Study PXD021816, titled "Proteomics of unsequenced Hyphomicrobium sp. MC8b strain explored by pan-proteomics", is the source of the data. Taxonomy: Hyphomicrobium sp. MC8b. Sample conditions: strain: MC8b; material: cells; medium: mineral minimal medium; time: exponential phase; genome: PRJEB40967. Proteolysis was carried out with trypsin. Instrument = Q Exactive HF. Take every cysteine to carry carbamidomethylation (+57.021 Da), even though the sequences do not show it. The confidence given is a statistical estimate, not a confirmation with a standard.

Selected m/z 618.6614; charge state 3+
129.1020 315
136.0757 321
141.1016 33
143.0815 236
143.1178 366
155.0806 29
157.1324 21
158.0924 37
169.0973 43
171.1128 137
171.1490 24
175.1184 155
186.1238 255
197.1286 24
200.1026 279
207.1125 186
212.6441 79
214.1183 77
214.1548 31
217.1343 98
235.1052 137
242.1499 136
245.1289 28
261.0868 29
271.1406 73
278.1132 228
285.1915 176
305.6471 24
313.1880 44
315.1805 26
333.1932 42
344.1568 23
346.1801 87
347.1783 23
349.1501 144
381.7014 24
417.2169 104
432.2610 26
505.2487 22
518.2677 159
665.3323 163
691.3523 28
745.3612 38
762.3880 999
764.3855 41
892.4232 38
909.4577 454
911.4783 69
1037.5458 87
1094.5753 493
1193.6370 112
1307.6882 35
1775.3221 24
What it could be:
#1 AAGIAYNVGKFPFTANGR, almost certain, 99%
Mods: none
Calculated monoisotopic mass: 1852.9584 Da
Precursor neutral mass: 1852.962 Da
Assigned peaks: 175.1184 is y1 | 346.1801 is y3 | 417.2169 is y4 | 518.2677 is y5 | 665.3323 is y6 | 762.3880 is y7 | 381.7014 is y7++ | 909.4577 is y8 | 1037.5458 is y9 | 1094.5753 is y10 | 1193.6370 is y11 | 1307.6882 is y12 | 143.0815 is b2 | 200.1026 is b3 | 313.1880 is b4 | 158.0924 is y1-NH3 | 745.3612 is y7-NH3 | 892.4232 is y8-NH3 | 285.1915 is a4 | 143.1178 is int. GI-CO | 171.1128 is int. GI | 186.1238 is int. GK | 207.1125 is int. AY-CO | 214.1183 is int. NV | 217.1343 is int. FP-CO | 235.1052 is int. AY | 242.1499 is int. AGI | 245.1289 is int. FP | 271.1406 is int. NVG | 278.1132 is int. YN | 333.1932 is int. GKF | 344.1568 is int. TANG | 349.1501 is int. AYN | 432.2610 is int. VGKF | 136.0757 is Y immonium